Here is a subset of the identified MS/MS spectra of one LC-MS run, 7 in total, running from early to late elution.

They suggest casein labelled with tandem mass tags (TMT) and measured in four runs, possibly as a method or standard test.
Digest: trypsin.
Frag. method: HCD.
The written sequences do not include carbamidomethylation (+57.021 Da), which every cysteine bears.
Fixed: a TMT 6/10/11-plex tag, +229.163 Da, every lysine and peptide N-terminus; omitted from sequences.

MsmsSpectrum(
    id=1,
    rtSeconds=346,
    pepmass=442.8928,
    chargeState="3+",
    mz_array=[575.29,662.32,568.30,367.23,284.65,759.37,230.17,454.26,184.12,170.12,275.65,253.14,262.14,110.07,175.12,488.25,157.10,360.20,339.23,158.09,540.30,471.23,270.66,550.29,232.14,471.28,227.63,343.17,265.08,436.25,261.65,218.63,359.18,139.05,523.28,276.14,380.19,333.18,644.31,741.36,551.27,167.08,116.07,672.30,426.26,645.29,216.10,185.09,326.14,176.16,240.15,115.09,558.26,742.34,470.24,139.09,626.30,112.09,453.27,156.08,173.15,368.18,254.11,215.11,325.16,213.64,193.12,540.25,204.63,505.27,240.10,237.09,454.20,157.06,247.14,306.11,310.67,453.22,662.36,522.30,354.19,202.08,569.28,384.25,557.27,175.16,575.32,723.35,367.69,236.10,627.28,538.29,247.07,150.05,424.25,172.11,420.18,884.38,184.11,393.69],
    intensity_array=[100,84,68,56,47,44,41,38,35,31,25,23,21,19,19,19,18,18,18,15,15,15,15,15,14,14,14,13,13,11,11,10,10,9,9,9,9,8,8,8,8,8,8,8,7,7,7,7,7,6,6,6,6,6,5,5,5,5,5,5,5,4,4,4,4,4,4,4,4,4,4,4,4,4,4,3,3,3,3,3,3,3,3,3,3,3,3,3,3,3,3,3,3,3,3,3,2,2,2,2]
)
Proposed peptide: HSNPSSQQGR
Assignment confidence: almost certain, 99%
Not ruled out: none
Precursor mass error: -5.5 ppm | Share of listed intensity explained: 73% | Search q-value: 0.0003
Fragment matches:
110.07 imm H
112.09 imm R-NH3
157.10 internal PS-CO
158.09 y1-NH3
167.08 internal PS-H2O
175.12 y1
184.12 b1 2+
185.09 internal PS
202.08 internal SN
215.11 y2-NH3
216.10 internal SQ
218.63 b2-H2O 2+
227.63 b2 2+
230.17 tag ion
232.14 y2
275.65 b3-H2O 2+
276.14 b3-NH3 2+
284.65 b3 2+
333.18 b4 2+
339.23 a1
343.17 y3-NH3
360.20 y3
367.23 b1
367.69 b5-H2O 2+
368.18 b5-NH3 2+
380.19 y7 2+
426.26 a2
436.25 b2-H2O
454.26 b2
470.24 y4-H2O
471.23 y4-NH3
488.25 y4
540.30 a3
550.29 b3-H2O
551.27 b3-NH3
557.27 y5-H2O
558.26 y5-NH3
568.30 b3
575.29 y5
644.31 y6-H2O
645.29 y6-NH3
662.32 y6
741.36 y7-H2O
742.34 y7-NH3
759.37 y7

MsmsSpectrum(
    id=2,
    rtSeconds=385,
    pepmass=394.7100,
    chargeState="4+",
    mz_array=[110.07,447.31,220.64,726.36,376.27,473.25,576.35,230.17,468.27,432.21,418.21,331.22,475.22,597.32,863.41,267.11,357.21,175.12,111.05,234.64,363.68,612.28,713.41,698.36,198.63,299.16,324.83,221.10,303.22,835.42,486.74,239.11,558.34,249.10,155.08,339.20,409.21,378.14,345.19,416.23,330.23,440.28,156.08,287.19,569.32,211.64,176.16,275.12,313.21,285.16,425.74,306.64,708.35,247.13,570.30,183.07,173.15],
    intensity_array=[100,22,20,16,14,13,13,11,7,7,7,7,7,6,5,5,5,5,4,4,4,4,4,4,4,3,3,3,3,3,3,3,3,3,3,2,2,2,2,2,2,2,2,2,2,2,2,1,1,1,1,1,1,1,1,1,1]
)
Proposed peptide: THEEHHEAK
Assignment confidence: almost certain, 99%
Not ruled out: none
Precursor mass error: -6.2 ppm | Share of listed intensity explained: 72% | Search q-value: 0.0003
Fragment matches:
110.07 imm H
230.17 tag ion
234.64 b2 2+
239.11 internal HE-CO
247.13 internal HH-CO
249.10 internal HE-H2O
267.11 internal HE
275.12 internal HH
299.16 b3 2+
303.22 a1
331.22 b1
357.21 y4 2+
363.68 b4 2+
376.27 y1
425.74 y5 2+
432.21 b5 2+
440.28 a2
447.31 y2
468.27 b2
558.34 y3-H2O
569.32 a3
576.35 y3
597.32 b3
698.36 a4
708.35 b4-H2O
713.41 y4
726.36 b4
835.42 a5
863.41 b5

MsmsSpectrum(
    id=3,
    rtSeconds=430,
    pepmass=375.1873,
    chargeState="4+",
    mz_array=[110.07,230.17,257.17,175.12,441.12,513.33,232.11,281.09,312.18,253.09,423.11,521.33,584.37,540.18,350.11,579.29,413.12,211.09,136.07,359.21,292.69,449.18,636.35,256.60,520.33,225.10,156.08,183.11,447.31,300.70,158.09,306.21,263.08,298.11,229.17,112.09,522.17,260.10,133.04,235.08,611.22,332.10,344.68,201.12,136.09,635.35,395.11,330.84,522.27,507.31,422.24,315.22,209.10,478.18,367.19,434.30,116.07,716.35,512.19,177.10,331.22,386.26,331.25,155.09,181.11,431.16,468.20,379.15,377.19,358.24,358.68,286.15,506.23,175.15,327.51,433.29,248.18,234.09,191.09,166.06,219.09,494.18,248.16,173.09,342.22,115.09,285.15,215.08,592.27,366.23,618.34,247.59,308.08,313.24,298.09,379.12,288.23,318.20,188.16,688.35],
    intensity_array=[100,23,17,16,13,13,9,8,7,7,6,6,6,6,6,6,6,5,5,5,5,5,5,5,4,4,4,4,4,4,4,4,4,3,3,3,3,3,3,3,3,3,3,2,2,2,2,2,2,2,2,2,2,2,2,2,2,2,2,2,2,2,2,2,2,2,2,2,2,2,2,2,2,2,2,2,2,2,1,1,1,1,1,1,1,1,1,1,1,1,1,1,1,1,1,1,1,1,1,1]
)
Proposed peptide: EYGHQVQDHR
Assignment confidence: highly likely, 95%
Not ruled out: none
Precursor mass error: -8.2 ppm | Share of listed intensity explained: 39% | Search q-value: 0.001
Fragment matches:
110.07 imm H
112.09 imm R-NH3
136.07 imm Y
158.09 y1-NH3
175.12 y1
230.17 tag ion
312.18 y2
331.22 a1
358.68 b4 2+
359.21 b1
522.27 b2
579.29 b3
688.35 a4
716.35 b4

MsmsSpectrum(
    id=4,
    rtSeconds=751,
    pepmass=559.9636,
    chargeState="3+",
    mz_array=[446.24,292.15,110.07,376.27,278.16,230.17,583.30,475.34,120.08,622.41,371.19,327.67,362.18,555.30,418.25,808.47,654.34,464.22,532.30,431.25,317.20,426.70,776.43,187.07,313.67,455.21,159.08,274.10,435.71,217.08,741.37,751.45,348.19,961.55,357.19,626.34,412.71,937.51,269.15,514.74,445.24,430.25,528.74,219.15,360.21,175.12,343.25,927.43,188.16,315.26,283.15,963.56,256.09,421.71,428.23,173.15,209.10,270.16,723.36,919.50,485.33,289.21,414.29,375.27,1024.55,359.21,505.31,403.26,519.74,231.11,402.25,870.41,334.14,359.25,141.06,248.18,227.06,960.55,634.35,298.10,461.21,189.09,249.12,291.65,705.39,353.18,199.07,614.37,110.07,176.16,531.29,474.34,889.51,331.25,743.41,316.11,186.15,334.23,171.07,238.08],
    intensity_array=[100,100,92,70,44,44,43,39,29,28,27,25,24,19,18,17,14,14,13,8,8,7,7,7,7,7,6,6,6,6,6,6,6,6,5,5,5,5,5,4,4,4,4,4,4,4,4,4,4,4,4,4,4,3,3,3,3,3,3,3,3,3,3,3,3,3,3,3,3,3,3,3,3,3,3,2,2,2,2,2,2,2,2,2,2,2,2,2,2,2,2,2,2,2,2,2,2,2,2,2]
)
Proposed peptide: SEHASEGEFVK
Assignment confidence: almost certain, 99%
Not ruled out: none
Precursor mass error: -5.1 ppm | Share of listed intensity explained: 79% | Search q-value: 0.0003
Fragment matches:
110.07 imm H
120.08 imm F
141.06 internal AS-H2O
159.08 internal AS
187.07 internal EG
189.09 internal SE-CO
199.07 internal SE-H2O
209.10 internal HA
217.08 internal SE
230.17 tag ion
256.09 internal SEG-H2O
274.10 internal SEG
283.15 b3-H2O 2+
289.21 a1
292.15 b3 2+
298.10 internal EGE-H2O
316.11 internal EGE
317.20 b1
327.67 b4 2+
334.14 internal GEF
359.25 y1-NH3
362.18 b5-H2O 2+
371.19 b5 2+
376.27 y1
418.25 a2
426.70 b6-H2O 2+
428.23 b2-H2O
435.71 b6 2+
446.24 b2
455.21 b7-H2O 2+
464.22 b7 2+
475.34 y2
519.74 b8-H2O 2+
528.74 b8 2+
555.30 a3
583.30 b3
622.41 y3
626.34 a4
654.34 b4
723.36 b5-H2O
741.37 b5
751.45 y4
808.47 y5
870.41 b6
919.50 y6-H2O
927.43 b7
937.51 y6
1024.55 y7

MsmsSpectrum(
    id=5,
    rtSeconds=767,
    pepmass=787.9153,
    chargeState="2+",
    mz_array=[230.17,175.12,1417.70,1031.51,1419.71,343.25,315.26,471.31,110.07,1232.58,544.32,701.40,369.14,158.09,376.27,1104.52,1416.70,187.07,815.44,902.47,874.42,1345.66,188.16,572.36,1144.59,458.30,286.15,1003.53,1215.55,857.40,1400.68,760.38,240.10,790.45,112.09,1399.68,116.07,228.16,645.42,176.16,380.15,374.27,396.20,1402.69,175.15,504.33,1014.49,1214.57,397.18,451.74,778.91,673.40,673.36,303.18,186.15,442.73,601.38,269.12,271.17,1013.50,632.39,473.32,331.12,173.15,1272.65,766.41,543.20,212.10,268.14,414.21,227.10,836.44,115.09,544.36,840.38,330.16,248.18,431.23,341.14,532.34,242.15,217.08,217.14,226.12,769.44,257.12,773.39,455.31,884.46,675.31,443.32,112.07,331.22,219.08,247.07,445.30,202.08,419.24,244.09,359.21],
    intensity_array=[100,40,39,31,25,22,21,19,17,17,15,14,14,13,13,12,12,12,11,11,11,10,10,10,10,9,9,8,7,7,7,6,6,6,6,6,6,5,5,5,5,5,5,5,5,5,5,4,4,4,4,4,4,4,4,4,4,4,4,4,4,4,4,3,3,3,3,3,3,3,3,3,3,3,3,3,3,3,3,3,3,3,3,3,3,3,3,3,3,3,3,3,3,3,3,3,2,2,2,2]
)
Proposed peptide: LQTENSELQQR
Assignment confidence: almost certain, 99%
Not ruled out: none
Precursor mass error: -6.5 ppm | Share of listed intensity explained: 56% | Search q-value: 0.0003
Fragment matches:
112.09 imm R-NH3
158.09 y1-NH3
175.12 y1
202.08 internal NS
217.08 internal SE
230.17 tag ion
242.15 internal LQ
244.09 internal EN
257.12 internal QQ
286.15 y2-NH3
303.18 y2
315.26 a1
330.16 internal SEL
331.12 internal ENS
343.25 b1
414.21 y3-NH3
431.23 y3
443.32 a2
471.31 b2
544.32 y4
544.36 a3
572.36 b3
673.36 y5
673.40 a4
701.40 b4
760.38 y6
778.91 parent-H2O 2+
815.44 b5
857.40 y7-NH3
874.42 y7
884.46 b6-H2O
902.47 b6
1013.50 b7-H2O
1014.49 b7-NH3
1031.51 b7
1104.52 y9
1144.59 b8
1214.57 y10-H2O
1215.55 y10-NH3
1232.58 y10
1272.65 b9

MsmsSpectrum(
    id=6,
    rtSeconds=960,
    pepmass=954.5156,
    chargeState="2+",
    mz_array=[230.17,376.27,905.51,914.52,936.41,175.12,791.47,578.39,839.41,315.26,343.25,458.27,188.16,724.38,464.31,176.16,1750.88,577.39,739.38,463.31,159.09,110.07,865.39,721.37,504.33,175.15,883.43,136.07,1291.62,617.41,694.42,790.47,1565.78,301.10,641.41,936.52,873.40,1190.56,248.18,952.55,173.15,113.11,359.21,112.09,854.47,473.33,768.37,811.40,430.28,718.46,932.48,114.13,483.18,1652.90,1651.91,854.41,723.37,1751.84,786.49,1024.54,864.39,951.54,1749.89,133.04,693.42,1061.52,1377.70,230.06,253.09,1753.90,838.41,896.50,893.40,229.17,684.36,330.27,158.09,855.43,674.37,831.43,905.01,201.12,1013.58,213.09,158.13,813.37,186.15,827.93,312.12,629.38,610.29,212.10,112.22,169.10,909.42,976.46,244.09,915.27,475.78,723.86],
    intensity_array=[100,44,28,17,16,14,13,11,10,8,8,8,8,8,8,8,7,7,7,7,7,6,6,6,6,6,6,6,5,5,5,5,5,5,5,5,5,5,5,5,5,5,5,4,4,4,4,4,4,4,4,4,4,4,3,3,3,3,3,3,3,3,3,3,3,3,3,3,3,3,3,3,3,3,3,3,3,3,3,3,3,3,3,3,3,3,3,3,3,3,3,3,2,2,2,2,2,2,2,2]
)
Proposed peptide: ISTGGGETEETLQK
Assignment confidence: almost certain, 99%
Not ruled out: none
Precursor mass error: -4.5 ppm | Share of listed intensity explained: 33% | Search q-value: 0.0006
Fragment matches:
230.17 tag ion
315.26 a1
343.25 b1
376.27 y1
430.28 b2
504.33 y2
617.41 y3
718.46 y4
831.43 b7
932.48 b8
1061.52 b9
1190.56 b10
1291.62 b11
1377.70 y11
1565.78 y13

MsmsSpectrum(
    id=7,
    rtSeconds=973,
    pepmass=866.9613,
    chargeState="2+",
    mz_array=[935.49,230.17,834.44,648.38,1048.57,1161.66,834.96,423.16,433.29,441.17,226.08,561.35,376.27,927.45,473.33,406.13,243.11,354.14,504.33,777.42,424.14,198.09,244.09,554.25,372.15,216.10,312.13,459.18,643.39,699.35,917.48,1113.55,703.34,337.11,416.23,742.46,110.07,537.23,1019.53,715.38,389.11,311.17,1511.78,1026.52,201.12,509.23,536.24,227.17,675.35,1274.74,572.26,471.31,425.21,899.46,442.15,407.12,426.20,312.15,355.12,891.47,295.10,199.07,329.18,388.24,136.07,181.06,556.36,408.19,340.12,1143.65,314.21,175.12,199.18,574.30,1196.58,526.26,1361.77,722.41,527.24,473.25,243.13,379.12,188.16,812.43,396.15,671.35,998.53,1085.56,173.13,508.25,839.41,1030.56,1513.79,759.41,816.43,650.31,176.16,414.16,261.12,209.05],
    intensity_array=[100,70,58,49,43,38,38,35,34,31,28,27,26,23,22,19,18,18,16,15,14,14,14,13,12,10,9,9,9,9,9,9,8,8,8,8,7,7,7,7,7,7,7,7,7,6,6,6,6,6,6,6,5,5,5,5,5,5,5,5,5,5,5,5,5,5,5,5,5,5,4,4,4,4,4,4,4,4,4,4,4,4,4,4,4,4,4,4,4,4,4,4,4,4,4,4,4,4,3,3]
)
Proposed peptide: GEGPELDVSM(+15.99)PK
Assignment confidence: highly likely, 90%
Not ruled out: none
Precursor mass error: -2.2 ppm | Share of listed intensity explained: 22% | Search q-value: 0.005
Fragment matches:
230.17 tag ion
376.27 y1
388.24 a2
416.23 b2
473.25 b3
473.33 y2
556.36 y3-CH4SO
643.39 y4-CH4SO
671.35 a5
699.35 b5
742.46 y5-CH4SO
812.43 b6
834.96 parent-CH4SO 2+
899.46 a7
927.45 b7
998.53 a8
1026.52 b8
1085.56 a9
1113.55 b9